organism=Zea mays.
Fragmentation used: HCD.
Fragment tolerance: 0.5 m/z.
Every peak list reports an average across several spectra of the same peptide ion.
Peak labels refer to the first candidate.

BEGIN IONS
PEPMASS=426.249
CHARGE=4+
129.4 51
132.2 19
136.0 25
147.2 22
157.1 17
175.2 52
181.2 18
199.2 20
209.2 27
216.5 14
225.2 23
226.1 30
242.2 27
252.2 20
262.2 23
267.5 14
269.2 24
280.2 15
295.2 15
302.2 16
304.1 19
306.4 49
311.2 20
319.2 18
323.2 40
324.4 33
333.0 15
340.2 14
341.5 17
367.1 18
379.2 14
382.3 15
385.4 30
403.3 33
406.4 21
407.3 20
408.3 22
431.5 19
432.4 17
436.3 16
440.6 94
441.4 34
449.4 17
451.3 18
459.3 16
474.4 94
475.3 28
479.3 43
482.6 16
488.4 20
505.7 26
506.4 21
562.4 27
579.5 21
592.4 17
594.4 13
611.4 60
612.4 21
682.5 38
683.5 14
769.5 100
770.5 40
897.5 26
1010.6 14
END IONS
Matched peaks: y1 +R = 175.2, y2 +E = 304.1, y3 +V = 403.3, y4 +A = 474.4, y5 +H = 611.4, y5(2+) = 306.4, y6 +A = 682.5, y7 +S = 769.5, y7(2+) = 385.4, y8 +Q = 897.5, y8(2+) = 449.4, y9 +L = 1010.6, b2(2+) +KK = 129.4, b4 +PP = 451.3, b6 +GA = 579.5, y1-18 = 157.1, y5-17 = 594.4, y10(2+) or b6-17 = 562.4, y4 iso1 = 475.3, y5 iso1 = 612.4, y6 iso1 = 683.5, y7 iso1 = 770.5
Sequence: KKPPGAILQSAHAVER (confidence 99%)
Formula: C75H128N24O21 | Intensity explained: 45% | Bond coverage: 12 of 15